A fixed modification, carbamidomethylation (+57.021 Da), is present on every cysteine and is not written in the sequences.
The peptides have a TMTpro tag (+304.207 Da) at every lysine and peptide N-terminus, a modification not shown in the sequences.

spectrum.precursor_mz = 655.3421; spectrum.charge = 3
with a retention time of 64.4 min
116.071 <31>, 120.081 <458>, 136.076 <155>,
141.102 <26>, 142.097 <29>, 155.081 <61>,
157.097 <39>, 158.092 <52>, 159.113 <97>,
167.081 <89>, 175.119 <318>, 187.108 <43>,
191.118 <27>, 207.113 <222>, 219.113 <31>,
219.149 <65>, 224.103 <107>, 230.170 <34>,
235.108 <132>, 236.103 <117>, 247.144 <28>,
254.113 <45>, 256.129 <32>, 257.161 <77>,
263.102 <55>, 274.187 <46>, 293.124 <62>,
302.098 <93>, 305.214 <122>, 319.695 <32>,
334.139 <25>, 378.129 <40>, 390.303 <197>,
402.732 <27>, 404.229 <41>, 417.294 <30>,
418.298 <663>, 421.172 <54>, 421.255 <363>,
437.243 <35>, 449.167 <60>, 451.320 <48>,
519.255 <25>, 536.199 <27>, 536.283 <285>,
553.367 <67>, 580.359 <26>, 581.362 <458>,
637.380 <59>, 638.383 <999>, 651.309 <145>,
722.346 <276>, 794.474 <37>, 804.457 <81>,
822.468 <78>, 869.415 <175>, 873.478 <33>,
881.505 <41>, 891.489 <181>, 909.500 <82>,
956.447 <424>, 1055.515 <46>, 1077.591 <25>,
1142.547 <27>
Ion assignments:
* 120.081 = immonium F
* 136.076 = immonium Y
* 155.081 = internal-GP
* 158.092 = y1-NH3
* 159.113 = internal-SV-CO
* 175.119 = y1
* 187.108 = internal-SV
* 191.118 = internal-FA-CO
* 207.113 = internal-SF-CO
* 219.113 = internal-FA
* 219.149 = internal-FV-CO
* 235.108 = internal-SF
* 247.144 = internal-FV
* 257.161 = y2-NH3
* 263.102 = internal-DF
* 274.187 = y2
* 302.098 = internal-ADD
* 305.214 = cleaved tag
* 334.139 = internal-FAD
* 378.129 = internal-DDF
* 390.303 = a1
* 404.229 = y3-NH3
* 418.298 = b1
* 421.172 = internal-SFAD
* 421.255 = y3
* 449.167 = internal-FADD
* 519.255 = y4-NH3
* 536.283 = y4
* 553.367 = a2
* 581.362 = b2
* 638.383 = b3
* 651.309 = y5
* 722.346 = y6
* 794.474 = a5
* 804.457 = b5-H2O
* 822.468 = b5
* 869.415 = y7
* 881.505 = a6
* 891.489 = b6-H2O
* 909.500 = b6
* 956.447 = y8
* 1055.515 = y9
* 1077.591 = b8-H2O
* 1142.547 = y10
Match: LYGPSSVSFADDFVR
ID confidence: very strong, 99%
Mods: only the fixed ones
Molecular formula: C84[13C]7H135N19[15N]2O27
Explained intensity: 88%
Cleavages seen: 13 of 14
From protein: Serpin H1 (SERPINH1, P50454)
Residues: 134-148
Protein's organism: Homo sapiens
Measured neutral mass: 1963.004 Da
Residues the ladder does not order: P4-S5

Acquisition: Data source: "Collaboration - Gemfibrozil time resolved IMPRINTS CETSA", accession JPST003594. Species sampled: Homo sapiens. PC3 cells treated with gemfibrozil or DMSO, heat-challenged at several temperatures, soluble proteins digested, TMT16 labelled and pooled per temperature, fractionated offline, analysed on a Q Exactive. The sample: strain: PC3; fraction: 12. Digest: trypsin. Run on Q Exactive, fragmented with HCD.